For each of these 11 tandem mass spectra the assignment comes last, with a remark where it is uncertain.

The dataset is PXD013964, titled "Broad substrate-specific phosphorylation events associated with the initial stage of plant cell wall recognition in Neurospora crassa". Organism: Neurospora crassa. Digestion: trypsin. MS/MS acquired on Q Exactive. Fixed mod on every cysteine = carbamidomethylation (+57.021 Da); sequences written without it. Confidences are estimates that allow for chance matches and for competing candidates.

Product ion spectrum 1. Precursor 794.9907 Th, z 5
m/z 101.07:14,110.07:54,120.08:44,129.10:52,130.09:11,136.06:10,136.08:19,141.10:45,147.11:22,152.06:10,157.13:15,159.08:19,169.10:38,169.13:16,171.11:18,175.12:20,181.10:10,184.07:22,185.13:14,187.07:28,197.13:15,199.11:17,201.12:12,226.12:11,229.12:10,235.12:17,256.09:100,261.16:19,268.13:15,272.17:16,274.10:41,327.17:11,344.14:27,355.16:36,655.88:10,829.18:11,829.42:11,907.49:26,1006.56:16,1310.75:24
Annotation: 101.07 imm. Q, 110.07 imm. H, 129.10 y(1)-H2O, 130.09 y(1)-NH3, 147.11 y(1), 159.08 a(2), 187.07 b(2), 256.09 b(3)-H2O, 261.16 y(2), 274.10 b(3), 355.16 b(4)-H2O, 655.88 y(12)^2+, 1310.75 y(12)
Peptide matches: {"DASVPAPTSSS(ph)PAPVHGNTQNAQHAGVPSILRPGSIENK with an M+2 precursor": "30%", "DASVPAPTSS(ph)SPAPVHGNTQNAQHAGVPSILRPGSIENK with an M+2 precursor": "5%", "DASVPAPTS(ph)SSPAPVHGNTQNAQHAGVPSILRPGSIENK with an M+2 precursor": "5%", "DASVPAPT(ph)SSSPAPVHGNTQNAQHAGVPSILRPGSIENK with an M+2 precursor": "5%", "anything else": "55%"}
These differ only in where the modification sits.

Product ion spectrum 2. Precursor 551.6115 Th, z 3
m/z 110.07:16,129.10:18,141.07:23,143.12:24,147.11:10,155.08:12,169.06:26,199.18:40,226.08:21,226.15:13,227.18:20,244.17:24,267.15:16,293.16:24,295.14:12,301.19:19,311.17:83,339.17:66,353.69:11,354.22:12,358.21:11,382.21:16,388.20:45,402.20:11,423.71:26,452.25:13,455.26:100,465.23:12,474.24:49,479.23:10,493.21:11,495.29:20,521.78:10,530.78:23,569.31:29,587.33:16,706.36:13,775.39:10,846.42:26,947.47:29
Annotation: 129.10 y(1)-H2O, 147.11 y(1), 226.15 y(2)-H2O, 244.17 y(2)
Peptide matches: {"KAKDSIWS(ph)LPSDPK with an M+1 precursor": "15%", "KAKDSIWSLPS(ph)DPK with an M+1 precursor": "5%", "KAKDS(ph)IWSLPSDPK with an M+1 precursor": "5%", "anything else": "75%"}
These differ only in where the modification sits.

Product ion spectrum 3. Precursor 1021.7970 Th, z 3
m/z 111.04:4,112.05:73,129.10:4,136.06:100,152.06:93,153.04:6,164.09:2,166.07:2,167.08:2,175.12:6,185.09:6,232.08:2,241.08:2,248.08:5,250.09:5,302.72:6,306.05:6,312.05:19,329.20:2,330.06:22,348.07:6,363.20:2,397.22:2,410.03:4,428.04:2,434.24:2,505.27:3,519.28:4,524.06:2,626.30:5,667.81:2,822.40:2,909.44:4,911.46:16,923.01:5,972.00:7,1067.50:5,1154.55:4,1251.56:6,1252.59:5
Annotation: 175.12 y(1), 329.20 b(3), 363.20 y(3), 434.24 y(4), 505.27 y(5), 626.30 y(13)^2+, 667.81 y(14)-H3PO4^2+, 822.40 y(8), 909.44 y(9), 911.46 b(9), 1067.50 y(11), 1154.55 y(12), 1251.56 y(13)
Peptide matches: {"ATRPTPTADPSSTTSSAT(ph)PSGTSSTEAASTR with an M+2 precursor": "65%", "ATRPTPTADPSSTTSS(ph)ATPSGTSSTEAASTR with an M+2 precursor": "5%", "anything else": "30%"}
These differ only in where the modification sits.

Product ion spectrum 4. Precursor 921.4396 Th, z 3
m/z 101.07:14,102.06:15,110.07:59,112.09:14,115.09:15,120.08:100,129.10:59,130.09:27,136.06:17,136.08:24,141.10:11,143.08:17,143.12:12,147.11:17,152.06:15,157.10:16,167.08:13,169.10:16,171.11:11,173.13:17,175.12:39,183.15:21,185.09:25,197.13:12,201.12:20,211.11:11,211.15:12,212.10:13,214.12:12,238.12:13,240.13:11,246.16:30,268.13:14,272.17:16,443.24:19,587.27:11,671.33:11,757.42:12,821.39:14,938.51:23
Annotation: 101.07 imm. Q, 102.06 imm. E, 110.07 imm. H, 112.09 imm. R-NH3, 175.12 y(1), 185.09 b(2)-H2O, 246.16 y(2), 587.27 y(5), 821.39 y(7)
Peptide matches: {"TTPPALHPLN(deam)HQPLS(ph)AANPHPEDAR": "25%", "TTPPALHPLNHQPLS(ph)AAN(deam)PHPEDAR": "15%", "TTPPALHPLNHQ(deam)PLS(ph)AANPHPEDAR": "5%", "anything else": "55%"}

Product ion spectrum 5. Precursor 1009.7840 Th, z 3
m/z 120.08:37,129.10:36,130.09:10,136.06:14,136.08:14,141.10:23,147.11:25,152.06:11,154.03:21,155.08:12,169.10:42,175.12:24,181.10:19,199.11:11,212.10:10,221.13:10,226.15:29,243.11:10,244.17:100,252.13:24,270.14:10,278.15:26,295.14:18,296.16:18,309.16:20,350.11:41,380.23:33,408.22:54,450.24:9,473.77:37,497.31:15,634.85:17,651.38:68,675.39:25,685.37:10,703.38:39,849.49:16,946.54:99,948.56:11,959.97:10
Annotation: 120.08 imm. F, 129.10 y(1)-H2O, 130.09 y(1)-NH3, 136.08 imm. Y, 141.10 a(2), 147.11 y(1), 155.08 internal-PG, 169.10 b(2), 181.10 internal-PT-H2O, 199.11 internal-PT, 212.10 internal-PN, 226.15 y(2)-H2O, 243.11 internal-NQ, 244.17 y(2), 252.13 b(3)-H3PO4, 278.15 internal-PPT-H2O, 296.16 internal-PPT, 309.16 internal-PGPG, 350.11 b(3), 408.22 internal-PGPGV, 450.24 internal-PPTPG, 473.77 y(10)^2+, 497.31 y(5), 651.38 y(7), 849.49 y(9), 946.54 y(10)
Peptide matches: {"APT(ph)PNGENGKNQYT(ph)FDSVPPTPGPGVPK with an M+1 precursor": "30%", "APTPNGENGKNQYT(ph)FDS(ph)VPPTPGPGVPK with an M+1 precursor": "20%", "APT(ph)PNGENGKNQYTFDS(ph)VPPTPGPGVPK with an M+1 precursor": "15%", "APTPNGENGKNQY(ph)TFDS(ph)VPPTPGPGVPK with an M+1 precursor": "5%", "anything else": "30%"}
These differ only in where the modification sits.

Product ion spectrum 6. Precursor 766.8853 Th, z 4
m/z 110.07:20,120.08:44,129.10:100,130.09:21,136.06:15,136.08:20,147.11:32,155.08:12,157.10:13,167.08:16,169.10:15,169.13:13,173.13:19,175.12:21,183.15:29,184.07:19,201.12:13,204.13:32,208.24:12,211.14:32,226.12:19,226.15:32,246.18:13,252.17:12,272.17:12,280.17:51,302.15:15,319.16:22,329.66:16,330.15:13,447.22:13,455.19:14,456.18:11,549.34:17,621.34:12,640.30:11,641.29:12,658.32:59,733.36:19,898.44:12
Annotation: no assignments
Peptide matches: unassigned

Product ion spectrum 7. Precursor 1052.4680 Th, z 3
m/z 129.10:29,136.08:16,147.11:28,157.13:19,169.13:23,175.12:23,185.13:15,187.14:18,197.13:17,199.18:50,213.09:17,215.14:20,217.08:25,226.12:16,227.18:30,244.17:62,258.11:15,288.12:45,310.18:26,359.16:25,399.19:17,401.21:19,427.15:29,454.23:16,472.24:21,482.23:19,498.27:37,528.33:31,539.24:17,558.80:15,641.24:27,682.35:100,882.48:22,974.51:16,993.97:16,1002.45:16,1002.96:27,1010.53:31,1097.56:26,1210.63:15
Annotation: 129.10 y(1)-H2O, 147.11 y(1), 199.18 a(2), 227.18 b(2), 528.33 y(4), 974.51 y(8)
Peptide matches: {"LLTDAAPS(ph)DDEDEGDLTQNVAM(ox)IDRPQK with an M+2 precursor": "20%", "LLTDAAPSDDEDEGDLT(ph)QNVAM(ox)IDRPQK with an M+2 precursor": "20%", "LLT(ph)DAAPSDDEDEGDLTQNVAM(ox)IDRPQK with an M+2 precursor": "10%", "anything else": "50%"}
These differ only in where the modification sits.

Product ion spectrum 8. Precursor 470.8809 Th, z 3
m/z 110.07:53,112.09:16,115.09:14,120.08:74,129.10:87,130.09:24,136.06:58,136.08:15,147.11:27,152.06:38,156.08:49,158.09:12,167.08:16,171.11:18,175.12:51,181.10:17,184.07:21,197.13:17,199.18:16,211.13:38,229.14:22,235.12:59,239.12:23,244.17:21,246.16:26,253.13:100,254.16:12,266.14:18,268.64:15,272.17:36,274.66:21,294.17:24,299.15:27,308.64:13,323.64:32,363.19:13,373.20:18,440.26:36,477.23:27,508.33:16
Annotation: 110.07 imm. H, 112.09 imm. R-NH3, 156.08 y(1), 235.12 y(2)-H2O, 239.12 b(4)-H3PO4^2+, 253.13 y(2), 268.64 y(5)^2+, 294.17 b(2), 363.19 b(3)-H3PO4, 477.23 b(4)-H3PO4
Peptide matches: {"RHS(ph)NVSNPSVPH": "95%"}
Calculated mass: 1409.6201 Da
Error: +0.5 ppm
Explained intensity: 31%
Residues the ladder does not order: R1-H2, S3-N7, P8-V10

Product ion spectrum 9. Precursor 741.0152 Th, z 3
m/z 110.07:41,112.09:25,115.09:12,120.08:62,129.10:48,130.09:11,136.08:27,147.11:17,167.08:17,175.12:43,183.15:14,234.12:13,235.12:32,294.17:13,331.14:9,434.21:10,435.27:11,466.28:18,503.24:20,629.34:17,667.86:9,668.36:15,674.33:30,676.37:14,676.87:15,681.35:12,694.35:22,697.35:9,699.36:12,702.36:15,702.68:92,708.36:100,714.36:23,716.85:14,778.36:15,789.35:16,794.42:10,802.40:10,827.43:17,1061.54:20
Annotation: 110.07 imm. H, 112.09 imm. R-NH3, 120.08 imm. F, 129.10 y(1)-H2O, 130.09 y(1)-NH3, 136.08 imm. Y, 147.11 y(1), 294.17 b(2), 681.35 b(6), 778.36 b(7)-H2O, 827.43 y(6), 1061.54 y(8)
Peptide matches: {"RHSNVSN(deam)PS(ph)VPHYLEQFK with an M+1 precursor": "50%", "RHSNVSNPS(ph)VPHYLEQFK with an M+2 precursor": "25%", "RHSN(deam)VSNPS(ph)VPHYLEQFK with an M+1 precursor": "5%", "anything else": "20%"}
A deamidated peptide is hard to tell from a heavier isotope of the unmodified one.

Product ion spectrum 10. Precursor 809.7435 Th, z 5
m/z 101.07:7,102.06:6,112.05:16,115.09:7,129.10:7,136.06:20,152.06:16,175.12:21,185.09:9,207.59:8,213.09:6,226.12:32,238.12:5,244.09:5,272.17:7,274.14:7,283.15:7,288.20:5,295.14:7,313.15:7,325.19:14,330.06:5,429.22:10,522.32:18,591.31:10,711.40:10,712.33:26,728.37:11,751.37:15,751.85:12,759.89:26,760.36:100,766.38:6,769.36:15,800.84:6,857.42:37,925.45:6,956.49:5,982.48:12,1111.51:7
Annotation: no assignments
Peptide matches: not identified

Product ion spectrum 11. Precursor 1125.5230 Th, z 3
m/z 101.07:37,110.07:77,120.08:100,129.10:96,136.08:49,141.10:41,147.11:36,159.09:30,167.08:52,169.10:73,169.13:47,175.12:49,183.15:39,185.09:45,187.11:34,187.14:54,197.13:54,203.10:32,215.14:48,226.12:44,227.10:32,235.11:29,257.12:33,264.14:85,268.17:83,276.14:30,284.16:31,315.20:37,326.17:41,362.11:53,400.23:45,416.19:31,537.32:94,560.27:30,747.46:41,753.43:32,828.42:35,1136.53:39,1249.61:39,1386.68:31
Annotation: 101.07 a(1), 110.07 imm. H, 120.08 imm. F, 129.10 y(1)-H2O, 147.11 y(1), 268.17 internal-PAV, 276.14 b(2), 362.11 internal-PPS(ph), 416.19 b(4)-H2O, 1136.53 y(11), 1249.61 y(12), 1386.68 y(13)
Peptide matches: {"QFSAPPS(ph)PPADADSSAPAVIHIEIDQTGTGGMK with an M+2 precursor": "30%", "QFS(ph)APPSPPADADSSAPAVIHIEIDQTGTGGMK with an M+2 precursor": "15%", "QFSAPPSPPADADSS(ph)APAVIHIEIDQTGTGGMK with an M+2 precursor": "10%", "anything else": "45%"}
These differ only in where the modification sits.